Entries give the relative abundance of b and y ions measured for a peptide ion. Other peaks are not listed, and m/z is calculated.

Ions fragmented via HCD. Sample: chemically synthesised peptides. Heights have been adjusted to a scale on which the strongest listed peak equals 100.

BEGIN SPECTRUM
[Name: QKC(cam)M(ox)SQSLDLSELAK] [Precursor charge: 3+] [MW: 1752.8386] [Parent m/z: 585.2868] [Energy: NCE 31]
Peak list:
147.113 : 12 [y1],
218.150 : 10 [y2],
326.133 : 10 [b5^2],
330.700 : 2 [y6^2],
331.234 : 10 [y3],
460.277 : 7 [y4],
547.309 : 60 [y5],
651.259 : 7 [b5],
660.393 : 33 [y6],
775.420 : 100 [y7],
888.504 : 28 [y8],
975.536 : 38 [y9]
END SPECTRUM

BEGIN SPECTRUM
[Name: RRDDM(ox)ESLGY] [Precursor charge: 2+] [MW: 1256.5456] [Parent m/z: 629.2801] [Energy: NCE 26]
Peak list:
182.081 : 7 [y1],
239.103 : 23 [y2],
313.210 : 13 [b2],
345.653 : 5 [b5^2],
352.187 : 7 [y3],
410.174 : 38 [b6^2],
428.236 : 29 [b3],
439.219 : 8 [y4],
453.690 : 21 [b7^2],
510.232 : 37 [b8^2],
538.743 : 56 [b9^2],
543.263 : 100 [b4],
690.299 : 3 [b5],
715.297 : 42 [y6],
830.324 : 8 [y7],
1101.452 : 5 [y9]
END SPECTRUM

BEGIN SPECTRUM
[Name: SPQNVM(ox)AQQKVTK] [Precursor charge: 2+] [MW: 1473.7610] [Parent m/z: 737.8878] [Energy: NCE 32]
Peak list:
147.113 : 20 [y1],
248.160 : 70 [y2],
347.229 : 47 [y3],
427.194 : 30 [b4],
475.324 : 25 [y4],
526.262 : 55 [b5],
581.816 : 19 [y10^2],
694.372 : 100 [y12^2],
802.478 : 22 [y7],
949.514 : 96 [y8],
1000.452 : 18 [b9],
1048.582 : 19 [y9],
1162.625 : 50 [y10],
1227.615 : 26 [b11]
END SPECTRUM

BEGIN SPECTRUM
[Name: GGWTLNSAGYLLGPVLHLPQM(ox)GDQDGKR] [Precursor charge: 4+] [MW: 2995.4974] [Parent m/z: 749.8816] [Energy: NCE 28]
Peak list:
159.092 : 42 [y4^3],
175.119 : 11 [y1],
301.130 : 19 [b3],
360.235 : 14 [y3],
402.177 : 14 [b4],
515.261 : 8 [b5],
569.626 : 12 [y15^3],
574.262 : 8 [y10^2],
588.633 : 9 [y16^3],
603.321 : 13 [y5],
626.328 : 7 [y17^3],
630.804 : 3 [y11^2],
664.023 : 3 [y18^3],
699.333 : 15 [y12^2],
718.348 : 4 [y6],
755.875 : 12 [y13^2],
775.369 : 6 [y7],
787.373 : 7 [b8],
805.409 : 8 [y14^2],
844.395 : 3 [b9],
853.936 : 45 [y15^2],
882.446 : 100 [y16^2],
899.466 : 4 [y25^3],
922.405 : 5 [y8],
938.989 : 61 [y17^2],
961.492 : 3 [y26^3],
995.531 : 28 [y18^2],
1077.062 : 6 [y19^2],
1105.573 : 22 [y20^2],
1147.516 : 30 [y10],
1233.626 : 4 [b12],
1241.629 : 3 [y23^2],
1260.600 : 6 [y11],
1261.628 : 4 [b24^2],
1397.659 : 4 [y12]
END SPECTRUM